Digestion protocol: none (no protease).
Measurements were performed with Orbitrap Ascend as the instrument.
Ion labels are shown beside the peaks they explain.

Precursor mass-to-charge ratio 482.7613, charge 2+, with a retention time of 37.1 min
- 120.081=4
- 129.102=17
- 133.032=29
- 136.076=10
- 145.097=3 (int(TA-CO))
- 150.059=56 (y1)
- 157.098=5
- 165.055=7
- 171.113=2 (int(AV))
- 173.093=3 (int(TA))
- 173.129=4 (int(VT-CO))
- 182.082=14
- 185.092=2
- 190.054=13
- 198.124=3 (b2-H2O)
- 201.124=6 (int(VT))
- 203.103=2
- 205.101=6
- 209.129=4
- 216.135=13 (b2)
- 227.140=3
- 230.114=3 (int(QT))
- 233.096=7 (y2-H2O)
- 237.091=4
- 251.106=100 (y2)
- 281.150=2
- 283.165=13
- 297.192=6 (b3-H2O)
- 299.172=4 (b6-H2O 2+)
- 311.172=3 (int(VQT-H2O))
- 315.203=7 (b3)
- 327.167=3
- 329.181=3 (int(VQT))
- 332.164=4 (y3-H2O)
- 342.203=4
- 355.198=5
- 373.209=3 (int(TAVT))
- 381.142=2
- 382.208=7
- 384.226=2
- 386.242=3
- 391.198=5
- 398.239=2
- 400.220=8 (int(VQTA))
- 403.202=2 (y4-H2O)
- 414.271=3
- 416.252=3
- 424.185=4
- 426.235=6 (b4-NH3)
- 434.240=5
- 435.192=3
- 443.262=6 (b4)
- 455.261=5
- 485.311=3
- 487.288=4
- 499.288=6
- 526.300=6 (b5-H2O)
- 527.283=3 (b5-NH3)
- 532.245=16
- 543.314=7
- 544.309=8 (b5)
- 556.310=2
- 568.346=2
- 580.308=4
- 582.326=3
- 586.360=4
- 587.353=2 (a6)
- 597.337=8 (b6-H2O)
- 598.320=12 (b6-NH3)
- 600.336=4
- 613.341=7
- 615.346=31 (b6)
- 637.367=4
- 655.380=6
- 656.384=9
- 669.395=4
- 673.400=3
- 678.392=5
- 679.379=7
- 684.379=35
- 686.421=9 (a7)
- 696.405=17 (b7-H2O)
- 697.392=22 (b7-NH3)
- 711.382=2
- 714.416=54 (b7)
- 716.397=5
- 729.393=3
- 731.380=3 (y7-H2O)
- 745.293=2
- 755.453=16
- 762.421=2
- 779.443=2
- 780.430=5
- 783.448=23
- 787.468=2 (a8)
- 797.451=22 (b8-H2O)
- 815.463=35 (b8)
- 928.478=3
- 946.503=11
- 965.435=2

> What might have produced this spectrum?
SKVQTAVTM
How sure: secure
Likely also present: AKAYPPTSM/2 at m/z 483.24, with 237.091 (y2) | 434.240 (b4) | 435.192 (y4) | 532.245 (y5) | 729.393 (b7)